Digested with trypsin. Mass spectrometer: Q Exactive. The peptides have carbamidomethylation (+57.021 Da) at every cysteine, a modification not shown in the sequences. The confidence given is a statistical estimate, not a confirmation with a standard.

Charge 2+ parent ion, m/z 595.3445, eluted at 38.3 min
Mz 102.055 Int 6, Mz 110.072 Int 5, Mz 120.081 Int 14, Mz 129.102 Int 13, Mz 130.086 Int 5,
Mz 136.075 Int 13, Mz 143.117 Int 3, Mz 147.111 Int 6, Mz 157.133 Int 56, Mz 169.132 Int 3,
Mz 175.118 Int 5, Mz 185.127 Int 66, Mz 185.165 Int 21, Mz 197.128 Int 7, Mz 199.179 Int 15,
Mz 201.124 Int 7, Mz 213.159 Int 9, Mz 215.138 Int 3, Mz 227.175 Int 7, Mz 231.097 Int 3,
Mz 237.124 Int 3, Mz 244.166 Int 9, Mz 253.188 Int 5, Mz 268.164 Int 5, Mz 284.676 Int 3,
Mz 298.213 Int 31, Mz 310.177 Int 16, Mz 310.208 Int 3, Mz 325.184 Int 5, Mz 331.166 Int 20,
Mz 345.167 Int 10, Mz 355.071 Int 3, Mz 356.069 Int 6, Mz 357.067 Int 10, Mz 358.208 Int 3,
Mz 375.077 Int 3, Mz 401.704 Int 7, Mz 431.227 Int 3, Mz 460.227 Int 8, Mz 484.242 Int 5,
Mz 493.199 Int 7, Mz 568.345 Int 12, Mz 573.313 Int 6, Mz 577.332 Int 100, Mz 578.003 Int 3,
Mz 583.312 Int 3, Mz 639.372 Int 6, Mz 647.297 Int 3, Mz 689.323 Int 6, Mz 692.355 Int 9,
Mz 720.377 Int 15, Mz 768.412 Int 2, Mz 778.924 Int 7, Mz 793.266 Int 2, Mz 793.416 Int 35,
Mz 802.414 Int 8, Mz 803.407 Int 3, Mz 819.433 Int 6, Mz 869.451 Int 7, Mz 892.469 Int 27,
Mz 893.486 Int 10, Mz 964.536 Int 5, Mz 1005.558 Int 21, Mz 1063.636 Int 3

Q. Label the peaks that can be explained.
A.
- y_1, 147.111
- y_2, 310.177
- y_5, 577.332
- y_6, 692.355
- y_7, 793.416
- y_8, 892.469
- y_9, 1005.558
- b_2, 185.127
- b_3, 298.213
- y_1-H2O, 129.102
- y_1-NH3, 130.086
- a_2, 157.133
- int. LV-CO, 185.165
- int. LL-CO, 199.179
- int. VT, 201.124
- int. LV, 213.159
- int. LL, 227.175
- int. PGI, 268.164
- int. PGIY, 431.227
- immonium Y, 136.075

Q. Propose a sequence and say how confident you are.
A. ALLVTDPGIYK
Confidence: almost certain